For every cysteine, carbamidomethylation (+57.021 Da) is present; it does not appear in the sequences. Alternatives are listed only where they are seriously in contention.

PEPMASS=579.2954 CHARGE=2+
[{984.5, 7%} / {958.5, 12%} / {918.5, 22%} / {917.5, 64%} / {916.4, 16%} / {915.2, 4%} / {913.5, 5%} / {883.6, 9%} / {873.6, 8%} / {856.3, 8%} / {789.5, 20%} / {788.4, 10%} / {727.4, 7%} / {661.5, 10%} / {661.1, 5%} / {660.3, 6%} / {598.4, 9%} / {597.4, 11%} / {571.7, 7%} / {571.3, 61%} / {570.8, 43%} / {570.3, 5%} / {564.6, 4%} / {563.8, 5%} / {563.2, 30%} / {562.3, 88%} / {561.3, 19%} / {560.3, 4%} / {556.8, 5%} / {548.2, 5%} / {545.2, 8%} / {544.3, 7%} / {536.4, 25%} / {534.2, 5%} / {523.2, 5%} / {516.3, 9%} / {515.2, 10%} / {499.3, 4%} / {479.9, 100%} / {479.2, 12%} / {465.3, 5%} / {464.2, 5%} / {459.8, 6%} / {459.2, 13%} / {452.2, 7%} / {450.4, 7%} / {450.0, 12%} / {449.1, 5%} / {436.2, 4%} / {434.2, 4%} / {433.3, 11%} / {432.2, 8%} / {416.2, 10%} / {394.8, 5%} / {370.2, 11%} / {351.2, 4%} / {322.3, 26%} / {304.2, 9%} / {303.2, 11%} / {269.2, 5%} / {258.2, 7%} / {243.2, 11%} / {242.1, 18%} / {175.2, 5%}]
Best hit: LQQQVEEQR
ID confidence: 99%
Molecular formula: C47H80N16O18; Share of listed intensity explained: 21%; Cleavages seen: 7 of 8; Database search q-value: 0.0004; Precursor neutral mass: 1156.576 Da; Order not shown by the fragments: L1-Q2
Explained peaks:
ion	m/z
precursor-NH3++	571.3
y4+	561.3
b2+	242.1
y7+	916.4
b3+	370.2
y2+	303.2
b5+	597.4
y6+	788.4
y3+	432.2
y4-NH3+	544.3
y5+	660.3
y1+	175.2
y6++	394.8
precursor-H2O++	570.3

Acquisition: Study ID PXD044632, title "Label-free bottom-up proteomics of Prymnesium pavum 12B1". Origin (species): Prymnesium parvum. Conditions of this sample: strain: 12B1; material: lyophilized cell pellet; extract: tryptic peptides (urea/SDS lysate). The proteins had been digested by trypsin. Measured on Orbitrap Fusion (CID). Fragments were measured at unit resolution, so match them within 0.5 m/z.